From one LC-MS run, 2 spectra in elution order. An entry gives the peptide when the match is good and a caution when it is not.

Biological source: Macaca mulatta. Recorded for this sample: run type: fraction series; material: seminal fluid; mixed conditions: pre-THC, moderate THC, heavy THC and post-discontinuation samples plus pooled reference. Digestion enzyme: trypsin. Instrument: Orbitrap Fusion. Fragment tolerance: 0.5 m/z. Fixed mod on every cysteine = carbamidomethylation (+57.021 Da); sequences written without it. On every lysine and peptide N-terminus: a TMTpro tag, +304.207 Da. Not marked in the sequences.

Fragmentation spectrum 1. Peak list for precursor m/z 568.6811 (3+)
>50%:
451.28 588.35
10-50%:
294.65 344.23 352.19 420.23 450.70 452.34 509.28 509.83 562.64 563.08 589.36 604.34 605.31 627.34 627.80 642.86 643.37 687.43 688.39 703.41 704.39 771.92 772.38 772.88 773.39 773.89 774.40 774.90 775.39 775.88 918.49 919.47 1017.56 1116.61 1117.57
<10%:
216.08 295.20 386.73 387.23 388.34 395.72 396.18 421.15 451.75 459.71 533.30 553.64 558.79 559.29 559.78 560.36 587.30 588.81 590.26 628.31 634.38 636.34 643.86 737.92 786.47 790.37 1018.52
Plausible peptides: no confident match

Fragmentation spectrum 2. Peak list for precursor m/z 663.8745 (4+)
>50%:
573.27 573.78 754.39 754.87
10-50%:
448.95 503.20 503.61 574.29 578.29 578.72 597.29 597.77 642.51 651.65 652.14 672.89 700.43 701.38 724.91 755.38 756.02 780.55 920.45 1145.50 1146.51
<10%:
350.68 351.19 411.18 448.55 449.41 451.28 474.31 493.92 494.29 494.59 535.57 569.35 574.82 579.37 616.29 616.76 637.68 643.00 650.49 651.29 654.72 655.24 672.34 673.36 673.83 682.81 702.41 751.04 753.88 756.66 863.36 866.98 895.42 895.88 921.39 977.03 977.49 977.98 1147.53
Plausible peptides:
  HKLDELYPQGYPESVIR (95%)
Calculated monoisotopic mass: 2651.4568 Da
Share of listed intensity explained: 41%
Residues the ladder does not order: H1-L6, P8-Q9, P12-E13, S14-R17
Peaks accounted for: [(350.68, "y6(2+)"), (474.31, "y4"), (573.27, "y10(2+)"), (652.14, "b11(3+)"), (654.72, "y11(2+)"), (672.89, "b6(2+)"), (700.43, "y6"), (701.38, "y6 isotope"), (754.39, "b7(2+)"), (863.36, "y7"), (866.98, "b9(2+)"), (895.42, "b10(2+)"), (920.45, "y8"), (921.39, "y8 isotope"), (977.03, "b11(2+)"), (1145.50, "y10"), (1146.51, "y10 isotope")]